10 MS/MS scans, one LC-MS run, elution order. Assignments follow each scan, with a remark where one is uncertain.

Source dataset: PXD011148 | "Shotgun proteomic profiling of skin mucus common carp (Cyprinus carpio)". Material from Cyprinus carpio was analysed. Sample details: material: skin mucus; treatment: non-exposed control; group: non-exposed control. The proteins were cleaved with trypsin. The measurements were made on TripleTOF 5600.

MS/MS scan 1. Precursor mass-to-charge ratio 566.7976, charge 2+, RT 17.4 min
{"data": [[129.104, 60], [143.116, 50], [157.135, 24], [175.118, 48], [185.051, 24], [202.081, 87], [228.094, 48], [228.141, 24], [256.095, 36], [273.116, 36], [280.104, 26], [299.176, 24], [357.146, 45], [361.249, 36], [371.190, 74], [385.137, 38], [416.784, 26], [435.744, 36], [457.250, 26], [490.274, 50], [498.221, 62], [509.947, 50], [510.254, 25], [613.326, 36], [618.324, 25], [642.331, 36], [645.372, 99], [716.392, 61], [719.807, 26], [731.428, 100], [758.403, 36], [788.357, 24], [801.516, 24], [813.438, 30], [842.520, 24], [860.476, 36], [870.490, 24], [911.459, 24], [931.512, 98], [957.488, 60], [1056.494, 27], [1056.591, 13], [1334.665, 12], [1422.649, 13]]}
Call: SNAEIQEITK (90%)
PTMs: none | Molecular formula: C47H81N13O19 | Neutral mass: 1131.581 Da | Stretches of unproven order: S1-N2, I5-E7, I8-K10
Labelled peaks:
* 731.428 = y6
* 931.512 = y8
* 202.081 = b2
* 371.190 = int EIQ
* 498.221 = b5-NH3
* 385.137 = b4-NH3
* 256.095 = b3-NH3
* 273.116 = b3
* 361.249 = y3
* 860.476 = y7
* 457.250 = y8-H2O++

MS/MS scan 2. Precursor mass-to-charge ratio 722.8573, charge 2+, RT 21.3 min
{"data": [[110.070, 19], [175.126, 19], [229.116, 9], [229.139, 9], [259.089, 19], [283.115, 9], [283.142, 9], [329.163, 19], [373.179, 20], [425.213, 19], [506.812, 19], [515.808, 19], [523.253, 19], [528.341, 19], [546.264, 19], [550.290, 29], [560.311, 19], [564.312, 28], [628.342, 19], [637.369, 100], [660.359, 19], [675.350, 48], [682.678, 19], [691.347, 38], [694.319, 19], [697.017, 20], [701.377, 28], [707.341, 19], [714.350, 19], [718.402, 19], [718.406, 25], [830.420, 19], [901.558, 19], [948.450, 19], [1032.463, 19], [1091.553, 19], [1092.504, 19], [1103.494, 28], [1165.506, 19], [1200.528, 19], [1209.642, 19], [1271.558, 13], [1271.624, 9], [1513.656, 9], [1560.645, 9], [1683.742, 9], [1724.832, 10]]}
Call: DLIADSNPMNINK (55%)
Neutral mass: 1443.700 Da
Labelled peaks:
* 1103.494 = y10
* 714.350 = p-NH3++
* 830.420 = y7
* 1032.463 = y9
* 229.116 = b2

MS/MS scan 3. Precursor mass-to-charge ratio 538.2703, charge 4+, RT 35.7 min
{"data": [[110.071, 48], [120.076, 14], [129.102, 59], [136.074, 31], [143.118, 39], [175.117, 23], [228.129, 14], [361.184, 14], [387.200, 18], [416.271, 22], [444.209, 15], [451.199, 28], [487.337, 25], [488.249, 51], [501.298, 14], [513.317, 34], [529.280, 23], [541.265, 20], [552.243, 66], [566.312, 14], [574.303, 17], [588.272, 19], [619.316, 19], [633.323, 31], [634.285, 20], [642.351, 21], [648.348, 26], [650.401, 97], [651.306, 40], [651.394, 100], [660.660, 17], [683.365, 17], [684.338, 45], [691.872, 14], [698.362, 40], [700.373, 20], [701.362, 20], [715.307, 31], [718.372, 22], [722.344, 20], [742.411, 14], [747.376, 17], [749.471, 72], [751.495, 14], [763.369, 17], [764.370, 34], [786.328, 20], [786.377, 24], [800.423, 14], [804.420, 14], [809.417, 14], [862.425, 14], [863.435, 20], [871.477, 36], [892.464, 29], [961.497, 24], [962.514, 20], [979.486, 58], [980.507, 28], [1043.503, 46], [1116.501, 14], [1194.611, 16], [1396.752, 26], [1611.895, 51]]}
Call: VAGASEKDIVHSGLAYTM(+15.99)ER (90%)
PTMs: oxidation on M18 | Molecular formula: C91H148N26O32S | Neutral mass: 2149.052 Da | Stretches of unproven order: G3-H11, G13-A15, M18-E19
Labelled peaks:
* 552.243 = y4
* 979.486 = b19-H2O++
* 488.249 = y4-CH4SO
* 110.071 = Imm-H
* 1043.503 = y9
* 684.338 = y19+++
* 651.306 = y5-CH4SO
* 143.118 = a2
* 136.074 = Imm-Y
* 715.307 = y5
* 451.199 = y3
* 175.117 = y1
* 718.372 = b15++
* 722.344 = y6-CH4SO
* 387.200 = y3-CH4SO
* 660.660 = y18+++
* 1194.611 = b12
* 809.417 = y14-H2O++

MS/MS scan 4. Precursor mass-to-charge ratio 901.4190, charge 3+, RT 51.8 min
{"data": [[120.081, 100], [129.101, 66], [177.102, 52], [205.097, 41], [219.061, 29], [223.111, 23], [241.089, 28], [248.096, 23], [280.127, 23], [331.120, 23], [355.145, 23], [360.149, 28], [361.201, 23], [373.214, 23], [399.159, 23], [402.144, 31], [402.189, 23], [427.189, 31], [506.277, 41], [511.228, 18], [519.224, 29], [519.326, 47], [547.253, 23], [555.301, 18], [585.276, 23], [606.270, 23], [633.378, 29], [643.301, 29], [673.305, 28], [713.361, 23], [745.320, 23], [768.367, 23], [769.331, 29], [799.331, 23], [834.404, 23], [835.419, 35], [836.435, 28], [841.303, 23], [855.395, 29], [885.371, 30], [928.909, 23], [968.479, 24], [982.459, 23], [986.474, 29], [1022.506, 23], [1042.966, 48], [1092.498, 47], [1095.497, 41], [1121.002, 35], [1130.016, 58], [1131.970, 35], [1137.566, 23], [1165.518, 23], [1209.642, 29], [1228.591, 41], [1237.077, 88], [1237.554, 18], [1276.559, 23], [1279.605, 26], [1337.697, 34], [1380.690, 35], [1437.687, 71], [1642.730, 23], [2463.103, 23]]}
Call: unknown
Neutral mass: 2701.235 Da

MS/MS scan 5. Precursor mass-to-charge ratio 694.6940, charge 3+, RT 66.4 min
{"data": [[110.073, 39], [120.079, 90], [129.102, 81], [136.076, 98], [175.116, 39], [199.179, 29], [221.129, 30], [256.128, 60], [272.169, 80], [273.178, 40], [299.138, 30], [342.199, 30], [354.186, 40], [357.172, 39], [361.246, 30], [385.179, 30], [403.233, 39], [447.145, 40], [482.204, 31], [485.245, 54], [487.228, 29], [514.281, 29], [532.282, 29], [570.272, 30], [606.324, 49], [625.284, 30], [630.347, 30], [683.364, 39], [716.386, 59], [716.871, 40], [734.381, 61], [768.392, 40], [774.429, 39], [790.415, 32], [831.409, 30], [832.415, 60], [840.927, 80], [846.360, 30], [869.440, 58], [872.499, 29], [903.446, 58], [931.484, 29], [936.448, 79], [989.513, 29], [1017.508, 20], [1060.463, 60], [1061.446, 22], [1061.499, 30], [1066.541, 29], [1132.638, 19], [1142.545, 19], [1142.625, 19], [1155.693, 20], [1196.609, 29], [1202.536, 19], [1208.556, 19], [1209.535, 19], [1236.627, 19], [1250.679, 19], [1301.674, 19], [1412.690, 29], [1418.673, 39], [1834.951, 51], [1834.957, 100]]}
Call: no confident match
Neutral mass: 2081.060 Da

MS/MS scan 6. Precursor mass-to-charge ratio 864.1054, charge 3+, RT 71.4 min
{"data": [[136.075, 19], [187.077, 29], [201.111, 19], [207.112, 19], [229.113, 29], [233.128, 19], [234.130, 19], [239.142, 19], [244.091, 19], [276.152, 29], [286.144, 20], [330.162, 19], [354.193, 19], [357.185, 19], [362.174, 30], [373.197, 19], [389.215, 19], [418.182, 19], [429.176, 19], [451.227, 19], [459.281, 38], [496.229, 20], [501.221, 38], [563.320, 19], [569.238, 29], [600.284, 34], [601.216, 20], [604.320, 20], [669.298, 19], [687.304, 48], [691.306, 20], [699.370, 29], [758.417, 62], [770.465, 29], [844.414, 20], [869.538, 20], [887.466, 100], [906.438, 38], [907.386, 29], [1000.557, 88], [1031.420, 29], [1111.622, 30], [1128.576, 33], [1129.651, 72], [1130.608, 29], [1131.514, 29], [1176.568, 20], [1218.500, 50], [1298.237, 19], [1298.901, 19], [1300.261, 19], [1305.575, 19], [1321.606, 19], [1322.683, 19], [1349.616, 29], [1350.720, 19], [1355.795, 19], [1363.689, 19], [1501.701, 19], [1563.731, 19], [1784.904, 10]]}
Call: YAHEVSGYNSQILQLEGELGQVR (90%)
PTMs: none | Molecular formula: C113H176N32O38 | Neutral mass: 2589.294 Da | Stretches of unproven order: Y1-V5, G7-Y8, N9-I12, L13-Q14, G17-R23
Labelled peaks:
* 887.466 = y8
* 1000.557 = y9
* 758.417 = y7
* 1218.500 = b11-H2O
* 687.304 = b6
* 600.284 = b5
* 907.386 = b8
* 1349.616 = b12
* 136.075 = Imm-Y
* 207.112 = a2
* 669.298 = b6-H2O

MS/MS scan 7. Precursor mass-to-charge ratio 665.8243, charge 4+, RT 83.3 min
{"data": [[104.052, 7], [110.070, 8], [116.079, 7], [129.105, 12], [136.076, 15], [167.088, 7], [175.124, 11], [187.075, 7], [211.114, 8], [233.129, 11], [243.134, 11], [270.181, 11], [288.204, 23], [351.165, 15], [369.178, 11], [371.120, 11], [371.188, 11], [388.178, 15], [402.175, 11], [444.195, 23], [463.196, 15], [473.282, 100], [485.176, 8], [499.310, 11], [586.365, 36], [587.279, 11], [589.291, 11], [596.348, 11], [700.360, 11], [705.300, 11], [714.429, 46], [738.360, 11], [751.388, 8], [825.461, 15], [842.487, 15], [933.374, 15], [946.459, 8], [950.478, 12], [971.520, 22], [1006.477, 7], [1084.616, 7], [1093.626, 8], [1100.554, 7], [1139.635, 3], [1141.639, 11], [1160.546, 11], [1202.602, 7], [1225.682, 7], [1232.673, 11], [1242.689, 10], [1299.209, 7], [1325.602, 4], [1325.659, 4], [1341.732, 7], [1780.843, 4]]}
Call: YSSM(+15.99)LNGYQMQVTGLEQQLGQLR (80%); or YSSMLNGYQM(+15.99)QVTGLEQQLGQLR (20%)
Neutral mass: 2659.268 Da
Labelled peaks for the first candidate:
* 473.282 = y4
* 714.429 = y6
* 586.365 = y5
* 288.204 = y2
* 971.520 = y8
* 136.076 = Imm-Y
* 463.196 = int NGYQ
* 825.461 = y7-NH3
* 842.487 = y7
* 243.134 = int LE
* 1141.639 = y10
* 1242.689 = y11
* 485.176 = b4
* 104.052 = Imm-M
* 1084.616 = y9
* 1341.732 = y12

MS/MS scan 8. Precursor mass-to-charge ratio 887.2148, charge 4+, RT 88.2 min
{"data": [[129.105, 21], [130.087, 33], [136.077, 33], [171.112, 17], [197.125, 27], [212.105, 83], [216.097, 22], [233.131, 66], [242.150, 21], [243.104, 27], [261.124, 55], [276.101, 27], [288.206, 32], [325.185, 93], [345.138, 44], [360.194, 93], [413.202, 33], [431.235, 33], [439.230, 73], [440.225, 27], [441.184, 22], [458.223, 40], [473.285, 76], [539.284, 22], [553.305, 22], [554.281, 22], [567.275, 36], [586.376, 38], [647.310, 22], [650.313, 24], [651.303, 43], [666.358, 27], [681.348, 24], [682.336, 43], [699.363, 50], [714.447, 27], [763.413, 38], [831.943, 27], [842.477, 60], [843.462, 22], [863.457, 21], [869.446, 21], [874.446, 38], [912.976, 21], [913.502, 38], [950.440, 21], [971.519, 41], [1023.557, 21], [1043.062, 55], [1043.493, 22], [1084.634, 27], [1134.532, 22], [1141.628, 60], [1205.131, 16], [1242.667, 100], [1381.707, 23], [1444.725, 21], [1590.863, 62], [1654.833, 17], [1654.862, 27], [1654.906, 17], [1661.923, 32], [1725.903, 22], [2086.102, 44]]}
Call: QSEILQPVQNPNLPYVAPISGGLREGM(+15.99)AFYLK (90%)
PTMs: oxidation on M27 | Molecular formula: C161H253N41O47S | Neutral mass: 3544.830 Da | Stretches of unproven order: Q1-S2, L5-Q6, P7-Q9, P11-L13, P14-Y15, P18-I19, S20-K32
Labelled peaks:
* 325.185 = int QPV
* 439.230 = int PVQN
* 1590.863 = y15-CH4SO
* 1043.062 = y19++
* 699.363 = b6
* 345.138 = b3
* 682.336 = b6-NH3
* 458.223 = b4
* 130.087 = y1-NH3
* 136.077 = Imm-Y
* 276.101 = int GM(+15.99)A
* 1654.862 = y15
* 681.348 = b6-H2O
* 216.097 = b2
* 553.305 = b5-H2O
* 1725.903 = y16
* 554.281 = b5-NH3
* 863.457 = y16++
* 912.976 = y17++
* 1023.557 = b9
* 1444.725 = y13
* 1205.131 = y22++

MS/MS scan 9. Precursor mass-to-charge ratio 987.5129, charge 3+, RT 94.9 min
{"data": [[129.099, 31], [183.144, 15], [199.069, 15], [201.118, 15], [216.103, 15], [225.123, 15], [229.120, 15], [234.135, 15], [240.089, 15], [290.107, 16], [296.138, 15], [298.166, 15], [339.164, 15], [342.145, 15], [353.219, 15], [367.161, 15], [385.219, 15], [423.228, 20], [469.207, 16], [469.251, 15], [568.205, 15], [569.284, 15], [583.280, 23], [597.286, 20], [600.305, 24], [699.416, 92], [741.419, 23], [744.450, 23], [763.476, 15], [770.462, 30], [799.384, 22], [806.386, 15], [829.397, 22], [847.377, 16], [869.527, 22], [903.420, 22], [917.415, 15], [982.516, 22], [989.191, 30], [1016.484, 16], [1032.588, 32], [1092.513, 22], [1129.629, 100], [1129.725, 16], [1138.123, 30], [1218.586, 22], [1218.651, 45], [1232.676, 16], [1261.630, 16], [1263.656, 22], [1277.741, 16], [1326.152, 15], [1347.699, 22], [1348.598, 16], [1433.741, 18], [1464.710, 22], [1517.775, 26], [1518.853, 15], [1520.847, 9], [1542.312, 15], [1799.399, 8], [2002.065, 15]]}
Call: no reliable match
Neutral mass: 2959.517 Da

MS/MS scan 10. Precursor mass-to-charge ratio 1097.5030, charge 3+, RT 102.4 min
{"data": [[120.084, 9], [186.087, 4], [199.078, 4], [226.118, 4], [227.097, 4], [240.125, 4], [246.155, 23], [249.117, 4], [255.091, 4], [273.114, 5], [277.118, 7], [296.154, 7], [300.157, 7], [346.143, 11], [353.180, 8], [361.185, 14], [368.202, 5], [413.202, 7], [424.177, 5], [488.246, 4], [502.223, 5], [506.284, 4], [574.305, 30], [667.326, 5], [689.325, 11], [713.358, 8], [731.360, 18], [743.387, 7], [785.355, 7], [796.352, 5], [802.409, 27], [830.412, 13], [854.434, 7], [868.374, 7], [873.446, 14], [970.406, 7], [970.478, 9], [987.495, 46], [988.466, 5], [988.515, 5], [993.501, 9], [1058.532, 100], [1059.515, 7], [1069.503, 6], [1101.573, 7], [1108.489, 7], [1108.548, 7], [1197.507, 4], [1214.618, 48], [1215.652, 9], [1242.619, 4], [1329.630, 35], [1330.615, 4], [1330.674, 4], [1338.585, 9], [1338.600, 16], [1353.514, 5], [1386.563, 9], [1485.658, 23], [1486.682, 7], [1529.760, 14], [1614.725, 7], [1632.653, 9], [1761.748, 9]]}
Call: VGTDTEKVYDDDFFESLDGVANALDNVDAR (99%)
PTMs: none | Molecular formula: C141H212N36O55 | Neutral mass: 3289.487 Da | Stretches of unproven order: V1-K7, F14-E15, S16-L17, G19-V20, N26-V27, A29-R30
Labelled peaks:
* 1058.532 = y10
* 1214.618 = y12
* 987.495 = y9
* 1329.630 = y13
* 574.305 = y5
* 802.409 = y7
* 1485.658 = b13
* 246.155 = y2
* 731.360 = b7
* 873.446 = y8
* 361.185 = y3
* 1529.760 = y15
* 830.412 = b8
* 689.325 = y6
* 120.084 = Imm-F
* 1761.748 = b15
* 970.478 = y9-NH3
* 993.501 = b9
* 1338.585 = b12
* 713.358 = b7-H2O
* 277.118 = int FE
* 300.157 = int ALD
* 1108.489 = b20-NH3++
* 1614.725 = b14-H2O
* 186.087 = int AN
* 488.246 = b9-H2O++